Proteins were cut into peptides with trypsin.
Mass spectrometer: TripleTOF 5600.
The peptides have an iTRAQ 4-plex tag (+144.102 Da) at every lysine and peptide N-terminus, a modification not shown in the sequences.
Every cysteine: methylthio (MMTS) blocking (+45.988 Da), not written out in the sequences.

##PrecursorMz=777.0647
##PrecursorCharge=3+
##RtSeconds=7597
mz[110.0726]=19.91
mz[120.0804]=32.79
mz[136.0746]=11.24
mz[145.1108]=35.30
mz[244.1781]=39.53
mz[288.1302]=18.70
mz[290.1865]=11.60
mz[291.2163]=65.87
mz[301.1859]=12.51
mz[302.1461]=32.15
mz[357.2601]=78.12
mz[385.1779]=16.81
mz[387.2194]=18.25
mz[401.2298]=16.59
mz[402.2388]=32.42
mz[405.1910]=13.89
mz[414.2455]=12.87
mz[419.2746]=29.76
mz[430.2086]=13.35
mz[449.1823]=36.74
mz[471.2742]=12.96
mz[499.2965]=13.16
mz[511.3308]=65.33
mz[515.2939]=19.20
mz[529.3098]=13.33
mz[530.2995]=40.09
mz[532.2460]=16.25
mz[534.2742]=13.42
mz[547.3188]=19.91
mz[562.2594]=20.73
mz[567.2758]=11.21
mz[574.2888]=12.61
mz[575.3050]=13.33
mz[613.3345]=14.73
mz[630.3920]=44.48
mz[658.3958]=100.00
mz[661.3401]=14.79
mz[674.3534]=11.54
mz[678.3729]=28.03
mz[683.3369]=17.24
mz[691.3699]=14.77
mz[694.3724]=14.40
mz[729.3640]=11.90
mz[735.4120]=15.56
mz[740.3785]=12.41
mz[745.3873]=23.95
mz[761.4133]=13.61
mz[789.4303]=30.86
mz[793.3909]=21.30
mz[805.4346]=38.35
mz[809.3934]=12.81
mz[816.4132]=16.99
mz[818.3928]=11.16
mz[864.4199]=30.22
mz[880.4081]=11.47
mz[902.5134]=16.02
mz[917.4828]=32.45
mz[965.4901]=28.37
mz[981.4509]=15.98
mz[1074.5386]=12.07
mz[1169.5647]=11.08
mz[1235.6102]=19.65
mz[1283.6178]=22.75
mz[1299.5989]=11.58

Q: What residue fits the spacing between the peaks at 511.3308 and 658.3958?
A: The gap equals 147.0650 and corresponds to phenylalanine (F), which has a residue mass of 147.0684.

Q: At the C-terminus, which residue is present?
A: Lysine, written K.

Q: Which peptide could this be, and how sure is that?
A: {"VIPGFM[Oxidation]IQGGGFTADMQQK": "99%"}

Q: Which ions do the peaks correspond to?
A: 291.2163 is y1; 419.2746 is y2; 678.3729 is y4; 793.3909 is y5; 864.4199 is y6; 965.4901 is y7; 1169.5647 is y9; 1283.6178 is y11; 244.1781 is b1; 357.2601 is b2; 511.3308 is b4; 658.3958 is b5; 805.4346 is b6; 530.2995 is y3-17; 661.3401 is y4-17; 302.1461 is internal PGF; 449.1823 is internal PGFM[Oxidation]; 120.0804 is Imm-F

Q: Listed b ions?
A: b1, b2, b4, b5 and b6.